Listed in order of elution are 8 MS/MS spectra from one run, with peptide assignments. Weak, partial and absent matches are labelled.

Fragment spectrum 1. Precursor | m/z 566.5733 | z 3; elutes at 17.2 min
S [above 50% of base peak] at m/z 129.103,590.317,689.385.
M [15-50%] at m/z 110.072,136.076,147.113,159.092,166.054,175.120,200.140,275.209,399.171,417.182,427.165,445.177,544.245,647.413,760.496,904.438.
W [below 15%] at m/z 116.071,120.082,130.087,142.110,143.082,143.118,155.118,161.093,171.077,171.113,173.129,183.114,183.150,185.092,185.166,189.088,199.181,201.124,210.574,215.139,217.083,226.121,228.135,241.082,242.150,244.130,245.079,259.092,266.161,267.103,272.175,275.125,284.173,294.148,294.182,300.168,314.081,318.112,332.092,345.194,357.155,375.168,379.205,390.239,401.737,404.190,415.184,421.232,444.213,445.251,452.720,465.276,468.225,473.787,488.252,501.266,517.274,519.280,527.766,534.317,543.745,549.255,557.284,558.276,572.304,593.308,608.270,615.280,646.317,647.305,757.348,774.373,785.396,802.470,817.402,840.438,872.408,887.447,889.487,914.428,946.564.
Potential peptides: {"SKDHFGLEGDEESTM(ox)": "fair"}
Peak annotations: imm H = 110.072, imm F = 120.082, y(1) = 166.054, y(2) = 267.103, b(4) = 468.225, b(10)++ = 543.745, b(11)++ = 608.270, b(5) = 615.280, b(7) = 785.396, b(8) = 914.428

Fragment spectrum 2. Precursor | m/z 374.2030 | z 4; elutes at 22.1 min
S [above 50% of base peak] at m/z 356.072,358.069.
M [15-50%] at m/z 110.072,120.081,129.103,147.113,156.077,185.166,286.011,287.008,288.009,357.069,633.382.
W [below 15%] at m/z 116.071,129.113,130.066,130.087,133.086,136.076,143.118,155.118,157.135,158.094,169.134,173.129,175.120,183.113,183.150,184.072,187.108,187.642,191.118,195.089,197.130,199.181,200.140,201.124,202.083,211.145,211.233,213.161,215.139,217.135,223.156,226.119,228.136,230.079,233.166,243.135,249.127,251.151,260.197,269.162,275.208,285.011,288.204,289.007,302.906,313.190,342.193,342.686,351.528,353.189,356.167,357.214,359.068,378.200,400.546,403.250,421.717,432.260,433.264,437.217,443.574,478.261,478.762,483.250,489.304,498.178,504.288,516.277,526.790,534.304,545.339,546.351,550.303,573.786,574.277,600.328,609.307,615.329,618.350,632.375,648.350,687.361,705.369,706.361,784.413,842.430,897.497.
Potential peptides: {"VINDPIHGHIELH": "firm"}
Modified residues: none
Monoisotopic mass: 1492.7787 Da
Mass error: +2.8 ppm
Intensity explained: 18%
Peak annotations: imm H = 110.072, y(1) = 156.077, a(2) = 185.166, b(2) = 213.161, y(2)-H2O = 251.151, y(2) = 269.162, y(9)+++ = 351.528, y(6)++ = 353.189, y(7)++ = 421.717, y(8)++ = 478.261, y(8)++ iso1 = 478.762, b(9)-H2O++ = 483.250, y(9)++ = 526.790, y(5) = 648.350, y(6)-H2O = 687.361, y(6) = 705.369, y(7) = 842.430

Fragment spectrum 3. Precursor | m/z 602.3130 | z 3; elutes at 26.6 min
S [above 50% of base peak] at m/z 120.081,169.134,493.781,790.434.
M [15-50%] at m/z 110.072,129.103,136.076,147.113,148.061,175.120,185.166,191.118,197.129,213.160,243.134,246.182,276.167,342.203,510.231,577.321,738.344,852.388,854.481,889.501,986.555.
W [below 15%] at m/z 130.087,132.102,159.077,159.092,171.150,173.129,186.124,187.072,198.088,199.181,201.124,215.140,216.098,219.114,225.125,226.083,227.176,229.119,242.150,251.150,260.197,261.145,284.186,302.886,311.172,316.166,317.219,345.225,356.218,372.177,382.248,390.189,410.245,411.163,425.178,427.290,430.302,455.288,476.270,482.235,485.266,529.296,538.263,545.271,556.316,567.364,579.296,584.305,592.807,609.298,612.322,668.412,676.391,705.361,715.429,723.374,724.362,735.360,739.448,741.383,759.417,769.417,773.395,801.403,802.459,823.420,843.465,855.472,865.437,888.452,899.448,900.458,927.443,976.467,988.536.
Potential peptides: {"DGTHVVENVDATHIGKL": "good"}
Modified residues: none
Monoisotopic mass: 1803.9115 Da
Mass error: +3.1 ppm
Intensity explained: 13%
Peak annotations: imm H = 110.072, y(1) = 132.102, y(2) = 260.197, y(5)++ = 284.186, y(3) = 317.219, b(4) = 411.163, y(4) = 430.302, a(5) = 482.235, b(5) = 510.231, y(5) = 567.364, b(6) = 609.298, y(6) = 668.412, b(7) = 738.344, y(7) = 739.448, b(8) = 852.388, y(8) = 854.481

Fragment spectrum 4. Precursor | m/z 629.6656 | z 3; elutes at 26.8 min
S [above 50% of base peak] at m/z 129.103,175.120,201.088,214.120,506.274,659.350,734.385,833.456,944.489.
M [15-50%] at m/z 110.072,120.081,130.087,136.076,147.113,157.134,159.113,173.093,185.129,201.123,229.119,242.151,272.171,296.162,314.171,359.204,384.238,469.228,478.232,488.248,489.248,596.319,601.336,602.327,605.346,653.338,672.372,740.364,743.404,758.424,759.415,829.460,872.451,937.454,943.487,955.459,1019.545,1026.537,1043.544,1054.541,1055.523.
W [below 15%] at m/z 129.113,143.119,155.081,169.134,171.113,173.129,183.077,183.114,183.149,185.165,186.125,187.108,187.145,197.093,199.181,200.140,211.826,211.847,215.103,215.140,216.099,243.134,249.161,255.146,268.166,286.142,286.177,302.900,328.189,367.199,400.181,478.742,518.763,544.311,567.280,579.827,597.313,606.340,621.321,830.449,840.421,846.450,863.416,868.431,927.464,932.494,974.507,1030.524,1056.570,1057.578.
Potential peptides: {"RINPDGSQSVVEVPYAR": "firm"}
Modified residues: none
Monoisotopic mass: 1885.9646 Da
Mass error: +5.5 ppm
Intensity explained: 36%
Peak annotations: a(1) = 129.113, imm Y = 136.076, y(1) = 175.120, internal SVV-H2O = 268.166, internal SVV = 286.177, internal VVE = 328.189, b(3) = 384.238, b(9)-H2O++ = 469.228, b(9)++ = 478.232, y(4)-NH3 = 489.248, y(4) = 506.274, b(10)-H2O++ = 518.763, b(5) = 596.319, y(5) = 605.346, b(6) = 653.338, y(6) = 734.385, b(7) = 740.364, y(7) = 833.456, b(8) = 868.431, a(9) = 927.464, b(9)-H2O = 937.454, b(9) = 955.459, y(9) = 1019.545, a(10) = 1026.537, b(10) = 1054.541

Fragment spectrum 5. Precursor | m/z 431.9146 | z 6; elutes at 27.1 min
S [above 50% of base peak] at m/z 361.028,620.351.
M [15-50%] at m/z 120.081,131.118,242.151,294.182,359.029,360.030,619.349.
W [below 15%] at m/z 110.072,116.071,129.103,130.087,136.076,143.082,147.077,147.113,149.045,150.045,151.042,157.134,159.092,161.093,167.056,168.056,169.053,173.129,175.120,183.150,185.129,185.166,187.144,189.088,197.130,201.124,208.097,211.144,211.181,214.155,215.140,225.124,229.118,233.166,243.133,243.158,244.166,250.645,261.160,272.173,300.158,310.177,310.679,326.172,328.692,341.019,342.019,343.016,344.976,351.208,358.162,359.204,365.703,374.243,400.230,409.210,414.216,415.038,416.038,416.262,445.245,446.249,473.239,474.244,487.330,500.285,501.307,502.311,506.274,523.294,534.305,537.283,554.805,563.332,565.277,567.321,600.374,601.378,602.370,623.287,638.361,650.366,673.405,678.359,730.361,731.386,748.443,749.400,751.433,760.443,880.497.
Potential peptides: none found

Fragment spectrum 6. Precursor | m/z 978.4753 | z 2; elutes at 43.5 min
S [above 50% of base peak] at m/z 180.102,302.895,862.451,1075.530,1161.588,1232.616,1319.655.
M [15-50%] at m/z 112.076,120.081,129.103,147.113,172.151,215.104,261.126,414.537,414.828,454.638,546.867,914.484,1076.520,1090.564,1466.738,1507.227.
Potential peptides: {"LM(ox)NDFSAALN(deam)NFQAVQR": "good"}
Modified residues: oxidation on M2 and deamidation on N10
Monoisotopic mass: 1954.9207 Da
Mass error: +7.8 ppm
Intensity explained: 36%
Peak annotations: imm F = 120.081, b(2) = 261.126, y(7) = 862.451, y(9) = 1090.564, y(10) = 1161.588, y(12) = 1319.655, y(13) = 1466.738

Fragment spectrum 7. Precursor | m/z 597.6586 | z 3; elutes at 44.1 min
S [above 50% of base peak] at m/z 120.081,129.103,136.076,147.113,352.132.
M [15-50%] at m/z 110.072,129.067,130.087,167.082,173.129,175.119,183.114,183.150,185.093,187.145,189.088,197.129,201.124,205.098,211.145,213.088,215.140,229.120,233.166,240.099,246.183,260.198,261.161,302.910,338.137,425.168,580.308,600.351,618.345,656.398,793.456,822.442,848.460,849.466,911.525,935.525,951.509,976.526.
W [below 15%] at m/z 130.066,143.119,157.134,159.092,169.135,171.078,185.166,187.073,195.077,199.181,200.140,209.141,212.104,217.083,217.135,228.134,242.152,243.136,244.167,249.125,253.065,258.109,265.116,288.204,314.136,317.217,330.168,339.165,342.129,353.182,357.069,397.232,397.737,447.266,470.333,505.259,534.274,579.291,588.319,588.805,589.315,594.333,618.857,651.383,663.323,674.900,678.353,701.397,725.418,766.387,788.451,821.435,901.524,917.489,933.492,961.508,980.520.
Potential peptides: {"(+26)-EGETITEVIHGEPIIK": "good"}
Modified residues: an acetaldehyde adduct on the N-terminus
Monoisotopic mass: 1789.9462 Da
Mass error: +4.3 ppm
Intensity explained: 28%
Peak annotations: imm H = 110.072, y(1)-H2O = 129.103, y(1)-NH3 = 130.087, y(1) = 147.113, a(2) = 185.093, y(3)++ = 187.145, b(2)-H2O = 195.077, b(2) = 213.088, y(2) = 260.198, a(3) = 314.136, internal TEV = 330.168, b(3) = 342.129, y(7)++ = 397.232, b(4)-H2O = 425.168, y(4) = 470.333, y(11)++ = 618.345, y(6) = 656.398, y(12)++ = 674.900, y(13)++ = 725.418, b(14)++ = 766.387, y(7) = 793.456

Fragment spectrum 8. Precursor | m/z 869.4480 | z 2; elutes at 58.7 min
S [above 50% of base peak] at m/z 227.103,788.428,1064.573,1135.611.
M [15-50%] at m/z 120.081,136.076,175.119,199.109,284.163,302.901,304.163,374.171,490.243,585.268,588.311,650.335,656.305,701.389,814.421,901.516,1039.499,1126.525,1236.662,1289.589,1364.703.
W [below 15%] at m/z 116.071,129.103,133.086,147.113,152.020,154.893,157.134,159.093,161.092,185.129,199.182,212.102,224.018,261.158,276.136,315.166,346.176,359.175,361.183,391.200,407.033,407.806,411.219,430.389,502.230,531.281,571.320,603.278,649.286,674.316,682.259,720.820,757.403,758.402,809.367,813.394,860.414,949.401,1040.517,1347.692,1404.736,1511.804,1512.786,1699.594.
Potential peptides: {"(+26)-EAFQTAYLSLGGLGER": "good"}
Modified residues: an acetaldehyde adduct on the N-terminus
Monoisotopic mass: 1736.8733 Da
Mass error: +4.7 ppm
Intensity explained: 55%
Peak annotations: imm F = 120.081, imm Y = 136.076, y(1) = 175.119, a(2) = 199.109, b(2) = 227.103, internal FQ = 276.136, y(2) = 304.163, internal SLGG = 315.166, a(3) = 346.176, y(3) = 361.183, b(3) = 374.171, b(4) = 502.230, b(5)-H2O = 585.268, y(6) = 588.311, b(5) = 603.278, b(6)-H2O = 656.305, b(6) = 674.316, y(7) = 701.389, y(8) = 788.428, y(9) = 901.516, y(10) = 1064.573, y(11) = 1135.611, y(12) = 1236.662, y(13)-NH3 = 1347.692

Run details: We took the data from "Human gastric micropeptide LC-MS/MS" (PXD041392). organism=Homo sapiens. For digestion, trypsin was used. Run on Orbitrap Fusion Lumos, fragmented with HCD.